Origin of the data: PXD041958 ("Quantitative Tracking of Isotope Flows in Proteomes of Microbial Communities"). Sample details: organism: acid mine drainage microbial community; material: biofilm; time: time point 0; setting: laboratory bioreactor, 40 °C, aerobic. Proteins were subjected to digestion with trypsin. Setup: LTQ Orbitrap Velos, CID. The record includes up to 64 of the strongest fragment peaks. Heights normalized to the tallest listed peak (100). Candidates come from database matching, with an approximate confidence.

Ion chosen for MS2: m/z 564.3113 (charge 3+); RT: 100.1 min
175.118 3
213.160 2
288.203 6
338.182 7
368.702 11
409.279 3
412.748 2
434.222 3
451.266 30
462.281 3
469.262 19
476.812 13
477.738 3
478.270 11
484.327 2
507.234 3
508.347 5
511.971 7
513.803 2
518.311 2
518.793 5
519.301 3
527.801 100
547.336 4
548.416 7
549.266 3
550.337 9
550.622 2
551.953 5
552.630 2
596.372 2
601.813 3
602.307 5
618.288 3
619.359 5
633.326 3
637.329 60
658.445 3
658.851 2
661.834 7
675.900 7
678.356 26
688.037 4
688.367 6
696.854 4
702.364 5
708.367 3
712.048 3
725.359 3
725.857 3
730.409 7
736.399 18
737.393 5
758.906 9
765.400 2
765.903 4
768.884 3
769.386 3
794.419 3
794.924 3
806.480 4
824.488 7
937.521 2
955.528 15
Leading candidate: VPLVVGTASMVADYLR
ID confidence: 0.98
Molecular formula: C76H127N19O22S
Theoretical neutral mass: 1689.9124 Da
Mass error: -0.2 ppm
Share of listed intensity explained: 33%
Assigned peaks:
y1 175.118
y2 288.203
y6^2 368.702
b4 409.279
y7^2 434.222
y3 451.266
y8^2 477.738
b5 508.347
y4-17 549.266
y5 637.329
y6 736.399
b9-18 806.480
b9 824.488
b10-18 937.521
b10 955.528